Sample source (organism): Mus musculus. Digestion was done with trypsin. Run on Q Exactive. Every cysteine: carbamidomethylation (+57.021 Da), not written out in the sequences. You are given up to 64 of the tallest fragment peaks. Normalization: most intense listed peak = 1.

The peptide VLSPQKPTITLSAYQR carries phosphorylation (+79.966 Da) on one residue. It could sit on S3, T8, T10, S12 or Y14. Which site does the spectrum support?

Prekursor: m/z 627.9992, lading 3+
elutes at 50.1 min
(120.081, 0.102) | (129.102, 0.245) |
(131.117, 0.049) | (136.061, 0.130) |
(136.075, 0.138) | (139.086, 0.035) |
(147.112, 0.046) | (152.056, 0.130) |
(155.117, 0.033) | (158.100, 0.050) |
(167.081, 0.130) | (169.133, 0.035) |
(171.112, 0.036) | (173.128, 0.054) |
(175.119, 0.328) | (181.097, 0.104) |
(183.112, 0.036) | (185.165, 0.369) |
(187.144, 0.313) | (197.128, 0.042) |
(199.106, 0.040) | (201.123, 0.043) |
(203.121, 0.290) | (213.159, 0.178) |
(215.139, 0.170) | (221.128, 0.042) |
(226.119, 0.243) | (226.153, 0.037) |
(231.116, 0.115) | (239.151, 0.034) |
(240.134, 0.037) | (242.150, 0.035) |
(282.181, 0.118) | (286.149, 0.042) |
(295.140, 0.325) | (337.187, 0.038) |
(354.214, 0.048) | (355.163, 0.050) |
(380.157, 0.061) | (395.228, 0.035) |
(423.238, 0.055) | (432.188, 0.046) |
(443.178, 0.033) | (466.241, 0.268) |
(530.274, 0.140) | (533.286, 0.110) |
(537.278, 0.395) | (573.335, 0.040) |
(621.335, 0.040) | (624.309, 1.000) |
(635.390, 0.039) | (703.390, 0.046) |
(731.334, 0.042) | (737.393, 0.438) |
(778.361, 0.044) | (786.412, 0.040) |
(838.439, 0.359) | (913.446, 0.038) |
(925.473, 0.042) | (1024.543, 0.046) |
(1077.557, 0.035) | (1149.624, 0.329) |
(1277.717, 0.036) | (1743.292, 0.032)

S3 bears the modification, and the peptide is VLS(+79.97)PQKPTITLSAYQR. Ion evidence (b(3) at 380.157, y(12)²⁺ at 703.390 and y(10) at 1149.624) fits S3, not T8. ion(s): b(3) at 380.157, y(7) at 838.439 and y(10) at 1149.624 | fits: S3 | does not fit: T10. y(5) at 624.309, y(6) at 737.393 and y(7) at 838.439: consistent with S3, not with S12.

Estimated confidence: 99%
Matched peaks:
  175.119 y(1)
  466.241 y(3)
  537.278 y(4)
  624.309 y(5)
  737.393 y(6)
  838.439 y(7)
  1149.624 y(10)
  1277.717 y(11)
  703.390 y(12)²⁺
  213.159 b(2)
  380.157 b(3)
  286.149 y(2)-NH3
  282.181 b(3)-H3PO4
  635.390 b(6)-H3PO4
  913.446 b(8)-H2O
  621.335 b(11)-NH3²⁺
  185.165 a(2)
  171.112 int. PT-CO
  173.128 int. LS-CO
  181.097 int. PT-H2O
  183.112 int. LS-H2O
  187.144 int. TI-CO
  197.128 int. TI-H2O
  199.106 int. PT
  201.123 int. LS
  215.139 int. TI
  226.119 int. PQ
  226.153 int. KP
  354.214 int. PQK
  136.075 immonium Y